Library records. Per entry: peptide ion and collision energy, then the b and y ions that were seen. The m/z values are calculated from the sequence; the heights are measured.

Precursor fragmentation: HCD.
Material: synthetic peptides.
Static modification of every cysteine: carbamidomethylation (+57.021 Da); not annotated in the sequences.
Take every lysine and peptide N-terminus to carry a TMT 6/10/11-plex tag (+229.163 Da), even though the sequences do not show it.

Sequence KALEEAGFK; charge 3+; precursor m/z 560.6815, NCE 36
* 294.218 | 25.0 "b1++"
* 329.736 | 47.0 "b2++"
* 376.276 | 46.0 "y1"
* 386.278 | 47.0 "b3++"
* 450.800 | 81.0 "b4++"
* 515.321 | 100.0 "b5++"
* 523.344 | 20.0 "y2"
* 550.839 | 55.0 "b6++"
* 579.350 | 49.0 "b7++"
* 580.366 | 63.0 "y3"
* 587.428 | 7.0 "b1"
* 651.403 | 49.0 "y4"
* 652.884 | 20.0 "b8++"
* 658.465 | 6.0 "b2"
* 780.445 | 34.0 "y5"
* 900.592 | 11.0 "b4"
* 909.488 | 33.0 "y6"
* 1022.572 | 12.0 "y7"
* 1029.635 | 12.0 "b5"
* 1093.609 | 15.0 "y8"
* 1100.672 | 4.0 "b6"
* 1157.693 | 10.0 "b7"

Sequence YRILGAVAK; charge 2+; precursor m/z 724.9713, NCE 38
* 376.276 | 100.0 "y1"
* 393.234 | 13.0 "b1"
* 447.313 | 43.0 "y2"
* 501.819 | 6.0 "b7++"
* 528.858 | 14.0 "y8++"
* 546.381 | 19.0 "y3"
* 549.335 | 34.0 "b2"
* 617.418 | 22.0 "y4"
* 662.419 | 12.0 "b3"
* 674.440 | 42.0 "y5"
* 775.503 | 8.0 "b4"
* 787.524 | 37.0 "y6"
* 900.608 | 34.0 "y7"
* 903.561 | 15.0 "b6"
* 1002.630 | 14.0 "b7"
* 1073.667 | 16.0 "b8"

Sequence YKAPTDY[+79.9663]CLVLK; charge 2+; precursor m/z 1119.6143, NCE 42
* 376.276 | 100.0 "y1"
* 393.234 | 40.0 "b1"
* 489.360 | 68.0 "y2"
* 567.832 | 31.0 "b6++"
* 588.428 | 23.0 "y3"
* 689.346 | 5.0 "b7++"
* 701.512 | 8.0 "y4"
* 750.491 | 88.0 "b2"
* 769.362 | 7.0 "b8++"
* 821.529 | 39.0 "b3"
* 825.904 | 2.0 "b9++"
* 861.543 | 5.0 "y5"
* 875.438 | 2.0 "b10++"
* 918.581 | 2.0 "b4"
* 1104.573 | 4.0 "y6"
* 1134.656 | 16.0 "b6"
* 1377.686 | 2.0 "b7"
* 1417.700 | 1.0 "y9"